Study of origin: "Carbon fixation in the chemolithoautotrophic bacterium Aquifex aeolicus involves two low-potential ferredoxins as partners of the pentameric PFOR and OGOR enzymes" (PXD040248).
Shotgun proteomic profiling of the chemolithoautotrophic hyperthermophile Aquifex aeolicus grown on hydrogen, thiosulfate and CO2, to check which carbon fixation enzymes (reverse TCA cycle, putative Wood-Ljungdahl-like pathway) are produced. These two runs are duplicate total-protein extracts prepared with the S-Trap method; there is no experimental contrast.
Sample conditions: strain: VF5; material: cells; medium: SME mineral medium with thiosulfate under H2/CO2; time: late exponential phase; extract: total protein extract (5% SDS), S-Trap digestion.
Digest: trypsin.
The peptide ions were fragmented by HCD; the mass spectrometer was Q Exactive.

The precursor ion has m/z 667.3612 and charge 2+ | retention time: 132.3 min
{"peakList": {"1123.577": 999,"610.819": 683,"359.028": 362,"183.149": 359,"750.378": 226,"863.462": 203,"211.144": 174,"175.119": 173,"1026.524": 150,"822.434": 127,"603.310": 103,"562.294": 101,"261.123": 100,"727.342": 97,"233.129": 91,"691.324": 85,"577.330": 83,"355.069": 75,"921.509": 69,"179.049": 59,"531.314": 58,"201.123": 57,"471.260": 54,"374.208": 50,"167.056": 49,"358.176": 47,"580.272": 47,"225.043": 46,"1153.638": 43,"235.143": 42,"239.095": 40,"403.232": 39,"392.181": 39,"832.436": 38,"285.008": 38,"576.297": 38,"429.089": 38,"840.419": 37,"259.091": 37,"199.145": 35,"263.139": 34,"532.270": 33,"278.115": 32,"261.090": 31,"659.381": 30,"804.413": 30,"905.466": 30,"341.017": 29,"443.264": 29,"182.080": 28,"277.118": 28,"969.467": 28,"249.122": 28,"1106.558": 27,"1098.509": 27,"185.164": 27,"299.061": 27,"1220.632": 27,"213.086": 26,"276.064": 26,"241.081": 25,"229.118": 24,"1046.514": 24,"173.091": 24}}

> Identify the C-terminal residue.
R (arginine).

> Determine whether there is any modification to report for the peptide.
None.

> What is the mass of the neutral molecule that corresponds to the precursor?
1332.708 Da, which is the difference m/z − 1.00728 multiplied by 2.

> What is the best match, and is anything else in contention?
LPPYLFAELDR
How sure: almost certain
Close rivals: none found

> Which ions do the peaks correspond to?
175.119 y1; 183.149 a2; 201.123 int LD-CO; 211.144 b2; 229.118 int LD; 233.129 int PY-CO; 261.123 int PY; 358.176 int PPY; 374.208 int PYL; 403.232 y3; 443.264 a4; 471.260 b4; 532.270 y4; 562.294 y9(2+); 603.310 y5; 610.819 y10(2+); 750.378 y6; 863.462 y7; 1026.524 y8; 1106.558 y9-NH3; 1123.577 y9; 1220.632 y10

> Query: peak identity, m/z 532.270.
The ion observed at m/z 532.270 is y4. It represents the last 4 residues (ELDR), charge 1+.

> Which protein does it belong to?
LL-diaminopimelate aminotransferase (dapL, O66630), residues 11 to 21.